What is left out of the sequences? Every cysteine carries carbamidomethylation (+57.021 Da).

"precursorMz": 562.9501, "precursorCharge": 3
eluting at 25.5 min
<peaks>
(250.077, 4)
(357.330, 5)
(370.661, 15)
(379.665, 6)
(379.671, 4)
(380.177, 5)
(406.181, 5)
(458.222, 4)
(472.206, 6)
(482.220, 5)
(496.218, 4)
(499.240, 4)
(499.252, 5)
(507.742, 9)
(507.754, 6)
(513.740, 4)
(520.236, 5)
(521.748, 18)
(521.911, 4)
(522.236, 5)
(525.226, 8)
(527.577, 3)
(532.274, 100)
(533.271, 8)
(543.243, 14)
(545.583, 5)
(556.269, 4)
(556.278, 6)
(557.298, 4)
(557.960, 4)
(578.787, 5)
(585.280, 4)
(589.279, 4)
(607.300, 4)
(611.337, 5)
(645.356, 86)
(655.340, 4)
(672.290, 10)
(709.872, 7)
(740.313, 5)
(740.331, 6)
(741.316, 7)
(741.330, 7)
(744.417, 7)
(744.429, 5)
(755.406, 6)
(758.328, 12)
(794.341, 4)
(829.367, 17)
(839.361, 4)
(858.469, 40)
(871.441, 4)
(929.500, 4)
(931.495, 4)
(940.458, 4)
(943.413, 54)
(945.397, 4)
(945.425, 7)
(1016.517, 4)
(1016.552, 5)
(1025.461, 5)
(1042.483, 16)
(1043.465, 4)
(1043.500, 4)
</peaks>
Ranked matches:
  KDDPSQSANVLGEAQK | 0.90
Elemental formula: C69H115N21O28 | Precursor mass error: +3.8 ppm | Matched intensity: 67% | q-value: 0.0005 | Termini: one end was not made by the enzyme
Fragment assignments: y5 532.274 | y6 645.356 | b9 943.413 | y8 858.469 | b10(2+) 521.748 | b8 829.367 | b10 1042.483 | b7-H2O(2+) 370.661 | b5 543.243 | b7 758.328 | b5-H2O 525.226 | b7-NH3 741.316 | b9(2+) 472.206 | b8-H2O(2+) 406.181 | b10-NH3 1025.461 | y7 744.429 | b7-H2O 740.313 | y10 1016.552 | y4-NH3 458.222 | y9 929.500 | b7(2+) 379.671

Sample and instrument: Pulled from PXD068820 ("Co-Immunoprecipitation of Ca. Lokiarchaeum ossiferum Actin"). The sample was sourced from Candidatus Lokiarchaeum ossiferum. Sample conditions: material: formaldehyde-crosslinked cell lysate; treatment: anti-Lokiactin antibody pull-down; extract: immunoprecipitation, on-bead digest. The peptides come from proteins digested with trypsin. Which instrument? timsTOF HT.